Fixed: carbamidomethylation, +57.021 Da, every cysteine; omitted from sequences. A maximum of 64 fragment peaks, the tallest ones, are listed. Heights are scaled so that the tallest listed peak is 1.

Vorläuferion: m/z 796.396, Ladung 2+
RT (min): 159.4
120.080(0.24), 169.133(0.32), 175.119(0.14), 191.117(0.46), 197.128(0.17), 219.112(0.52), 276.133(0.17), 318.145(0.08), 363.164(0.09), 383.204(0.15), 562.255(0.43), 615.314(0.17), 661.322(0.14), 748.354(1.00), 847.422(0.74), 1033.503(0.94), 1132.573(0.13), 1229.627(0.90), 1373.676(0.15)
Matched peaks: y1+ 175.119 | y5+ 562.255 | y6+ 661.322 | y7+ 748.354 | y8+ 847.422 | y9+ 1033.503 | y10+ 1132.573 | y11+ 1229.627 | y11++ 615.314 | y13+ 1373.676 | b2+ 219.112 | b3+ 276.133 | b4+ 363.164 | a2+ 191.117 | int PV-CO 169.133 | int PV 197.128 | int PVW 383.204 | immonium F 120.080
Best match: AFGSPVWVSVGSQDR, 99%
Modified residues: none; Elemental formula: C71H106N20O22; Monoisotopic mass: 1590.7791 Da; Explained intensity: 99%; Backbone bonds with an ion: 10 of 14; Taxon: Pseudomonas putida; Observed mass: 1590.777 Da; Order not fixed by the main ion series: A1-F2, G11-D14

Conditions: Source organism: Pseudomonas putida KT2440. Sample conditions: strain: PaW85 (KT2440 isogenic); material: whole cells; genotype: rluA deletion; medium: M9 glucose + casamino acids; time: mid-log phase. Protease for the digest: trypsin. The spectra were recorded on LTQ Orbitrap XL.